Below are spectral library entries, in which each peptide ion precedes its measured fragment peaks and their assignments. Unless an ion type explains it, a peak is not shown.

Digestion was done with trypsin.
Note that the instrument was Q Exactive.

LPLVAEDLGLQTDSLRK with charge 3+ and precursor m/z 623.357
147.112 Th / 16 [y1]
171.112 Th / 7 [int. VA]
183.148 Th / 100 [a2]
185.164 Th / 23 [int. LV-CO]
201.122 Th / 24 [int. SL]
211.143 Th / 85 [b2]
213.158 Th / 8 [int. LV]
310.210 Th / 15 [int. PLV]
324.226 Th / 14 [b3]
503.326 Th / 7 [y4]
585.658 Th / 29 [y16(3+)]
585.992 Th / 46 [y16(3+) M+1]
618.358 Th / 7 [y5]
719.404 Th / 69 [y6]
723.378 Th / 74 [y13(2+)]
772.912 Th / 54 [y14(2+)]
773.415 Th / 65 [y14(2+) M+1]
829.458 Th / 28 [y15(2+)]
847.456 Th / 28 [y7]
908.506 Th / 7 [b9]
1017.567 Th / 15 [y9]
Confidence: near certain

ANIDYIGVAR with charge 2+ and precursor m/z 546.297
158.091 Th / 5 [a2]
169.060 Th / 20 [b2-NH3]
175.118 Th / 20 [y1]
186.086 Th / 81 [b2]
228.134 Th / 5 [int. NI]
246.155 Th / 2 [y2]
282.143 Th / 2 [b3-NH3]
345.221 Th / 5 [y3]
397.169 Th / 9 [b4-NH3]
402.243 Th / 63 [y4]
515.326 Th / 46 [y5]
678.389 Th / 76 [y6]
793.415 Th / 100 [y7]
906.498 Th / 41 [y8]
Confidence: near certain